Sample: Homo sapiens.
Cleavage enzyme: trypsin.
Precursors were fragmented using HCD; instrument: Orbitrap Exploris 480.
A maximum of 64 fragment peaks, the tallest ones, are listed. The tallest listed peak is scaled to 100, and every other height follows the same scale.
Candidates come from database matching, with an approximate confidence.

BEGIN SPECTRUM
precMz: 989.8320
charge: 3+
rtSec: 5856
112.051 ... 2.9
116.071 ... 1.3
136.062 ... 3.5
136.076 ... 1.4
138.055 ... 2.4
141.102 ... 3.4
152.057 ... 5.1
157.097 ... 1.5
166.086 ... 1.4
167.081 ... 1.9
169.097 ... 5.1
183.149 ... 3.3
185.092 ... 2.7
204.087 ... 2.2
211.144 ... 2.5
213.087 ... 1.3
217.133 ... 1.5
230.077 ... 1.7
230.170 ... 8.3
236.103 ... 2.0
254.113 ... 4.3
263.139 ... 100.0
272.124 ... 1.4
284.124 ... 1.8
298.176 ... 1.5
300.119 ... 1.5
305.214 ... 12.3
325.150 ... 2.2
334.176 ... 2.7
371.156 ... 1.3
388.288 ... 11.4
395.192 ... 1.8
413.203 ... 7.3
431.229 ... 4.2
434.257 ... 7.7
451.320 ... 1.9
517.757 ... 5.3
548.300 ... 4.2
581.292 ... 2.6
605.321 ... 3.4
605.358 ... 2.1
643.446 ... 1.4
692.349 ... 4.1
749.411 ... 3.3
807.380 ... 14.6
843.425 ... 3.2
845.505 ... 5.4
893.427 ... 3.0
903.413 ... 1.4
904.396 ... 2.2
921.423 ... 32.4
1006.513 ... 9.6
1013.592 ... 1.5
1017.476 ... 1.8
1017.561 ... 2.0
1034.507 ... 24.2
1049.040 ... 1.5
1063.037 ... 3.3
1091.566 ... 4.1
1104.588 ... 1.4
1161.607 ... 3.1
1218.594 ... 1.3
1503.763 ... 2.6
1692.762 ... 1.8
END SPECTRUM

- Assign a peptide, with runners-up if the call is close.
  [TMTpro]-ENGSDNLPSSAGSGDK[TMTpro]PLSDPAPF, probability 99%

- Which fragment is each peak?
  PA-CO internal at 141.102 | PS-CO internal at 157.097 | y1 at 166.086 | PS-H2O internal at 167.081 | PA internal at 169.097 | LP-CO internal at 183.149 | PS internal at 185.092 | LP internal at 211.144 | DP internal at 213.087 | DN internal at 230.077 | PSS-H2O internal at 254.113 | y2 at 263.139 | PSS internal at 272.124 | DPA internal at 284.124 | LPS internal at 298.176 | SDP internal at 300.119 | whole tag at 305.214 | y3 at 334.176 | SDPA internal at 371.156 | PLSD internal at 413.203 | y4 at 431.229 | b1 at 434.257 | b2 at 548.300 | PLSDPA internal at 581.292 | b3 at 605.321 | GDK[TMTpro] internal at 605.358 | K[TMTpro]PL internal at 643.446 | b4 at 692.349 | b5 at 807.380 | y8 at 843.425 | a6 at 893.427 | b6-H2O at 903.413 | b6-NH3 at 904.396 | b6 at 921.423 | a7 at 1006.513 | b7-NH3 at 1017.476 | b7 at 1034.507 | b16 2+ at 1063.037 | b9 at 1218.594 | b15 at 1692.762

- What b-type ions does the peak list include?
  b1, b2, b3, b4, b5, b6, b7, b9, b15 and b16.

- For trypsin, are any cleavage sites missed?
  No, none.

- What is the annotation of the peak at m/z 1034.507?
  At m/z 1034.507: b7, corresponding to the first 7 residues (ENGSDNL), charge 1+.